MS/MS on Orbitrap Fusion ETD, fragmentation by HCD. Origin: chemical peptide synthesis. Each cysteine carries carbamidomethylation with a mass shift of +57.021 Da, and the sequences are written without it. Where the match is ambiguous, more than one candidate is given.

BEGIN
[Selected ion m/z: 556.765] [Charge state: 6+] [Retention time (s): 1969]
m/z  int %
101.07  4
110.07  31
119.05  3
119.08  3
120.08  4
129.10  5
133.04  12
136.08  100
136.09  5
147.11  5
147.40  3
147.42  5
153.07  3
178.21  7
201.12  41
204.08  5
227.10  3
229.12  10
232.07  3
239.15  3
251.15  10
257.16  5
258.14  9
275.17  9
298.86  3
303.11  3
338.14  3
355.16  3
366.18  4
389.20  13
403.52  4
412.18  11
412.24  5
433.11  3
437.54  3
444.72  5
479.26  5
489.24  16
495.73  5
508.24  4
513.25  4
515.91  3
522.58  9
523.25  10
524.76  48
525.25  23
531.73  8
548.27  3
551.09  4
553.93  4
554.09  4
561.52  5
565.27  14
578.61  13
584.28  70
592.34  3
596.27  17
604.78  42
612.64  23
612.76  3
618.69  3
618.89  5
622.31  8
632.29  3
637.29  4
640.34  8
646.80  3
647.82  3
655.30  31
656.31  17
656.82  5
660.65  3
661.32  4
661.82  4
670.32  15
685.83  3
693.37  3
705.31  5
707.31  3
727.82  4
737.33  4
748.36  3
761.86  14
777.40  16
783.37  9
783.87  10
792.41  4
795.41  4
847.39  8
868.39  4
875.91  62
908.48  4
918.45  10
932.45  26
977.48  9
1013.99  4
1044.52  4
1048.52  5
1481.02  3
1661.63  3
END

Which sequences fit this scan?
1) DILHLAEHDGTHPEQGLYTCAAEHDLHQK (confidence 99%)

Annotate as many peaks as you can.
y1 147.11; y2 275.17; y3 412.24; y5 640.34; y6 777.40; y6^2 389.20; y8 977.48; y8^2 489.24; y9 1048.52; y9^2 524.76; y10^2 604.78; y10^3 403.52; y11^2 655.30; b2 229.12; b4 479.26; b5 592.34; b9 1044.52; b12^2 670.32; b14^2 783.37; b14^3 522.58; b15^2 847.39; b15^3 565.27; b16^2 875.91; b16^3 584.28; b17^2 932.45; b18^2 1013.99; y1-18 129.10; y2-18 257.16; y2-17 258.14; y7-18^2 444.72; y10-17^2 596.27; y11-17^2 646.80; y12-18^2 727.82; b12-18^2 661.32; a2 201.12; p-17^6 553.93; CA-28 internal 204.08; PE internal 227.10; CA internal 232.07; LH internal 251.15; CAA internal 303.11; AEH internal 338.14; PEQ internal 355.16; HDL internal 366.18; PEQG internal 412.18; imm. Q 101.07; imm. H 110.07; imm. C(cam) 133.04; imm. Y 136.08; y9^2 13C 525.25; p-17^6 13C 554.09; b12-18^2 13C 661.82; b14^2 13C 783.87

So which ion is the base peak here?
The peak at m/z 136.08 is imm. Y: the immonium ion of tyrosine.

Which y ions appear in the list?
y1, y2, y3, y5, y6, y8, y9, y10 and y11.

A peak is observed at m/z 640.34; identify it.
At m/z 640.34: y5, corresponding to the last 5 residues (DLHQK), charge 1+.